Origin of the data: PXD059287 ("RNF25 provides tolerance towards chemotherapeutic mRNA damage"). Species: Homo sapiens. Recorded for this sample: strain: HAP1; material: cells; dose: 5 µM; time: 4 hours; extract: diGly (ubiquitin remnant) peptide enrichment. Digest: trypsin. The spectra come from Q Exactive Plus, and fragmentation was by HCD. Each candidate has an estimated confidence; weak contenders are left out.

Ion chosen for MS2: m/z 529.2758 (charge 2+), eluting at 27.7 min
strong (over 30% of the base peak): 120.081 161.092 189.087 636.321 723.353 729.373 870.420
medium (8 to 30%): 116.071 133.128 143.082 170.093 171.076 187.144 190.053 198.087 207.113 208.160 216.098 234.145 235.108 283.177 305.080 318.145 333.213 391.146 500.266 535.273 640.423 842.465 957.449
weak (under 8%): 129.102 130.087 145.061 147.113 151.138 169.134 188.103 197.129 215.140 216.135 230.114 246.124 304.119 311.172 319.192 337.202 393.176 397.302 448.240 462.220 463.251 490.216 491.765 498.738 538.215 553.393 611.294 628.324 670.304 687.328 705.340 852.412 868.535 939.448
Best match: GGTLTQYEGK(+4)
Est. probability: 0.99
Other candidates: nothing close
Modifications: a SILAC label on K10
Calculated mass: 1056.5389 Da
Error: -1.8 ppm
Share of listed intensity explained: 17%
Cleavages seen: 7 of 9
Species: Homo sapiens
Measured neutral mass: 1056.537 Da
Ion assignments: 133.128: y1-H2O+ | 151.138: y1+ | 188.103: a3+ | 198.087: b3-H2O+ | 208.160: y2+ | 216.098: b3+ | 311.172: b4-H2O+ | 319.192: y3-H2O+ | 337.202: y3+ | 463.251: y8-H2O++ | 491.765: y9-H2O++ | 500.266: y4+ | 611.294: y5-NH3+ | 628.324: y5+ | 729.373: y6+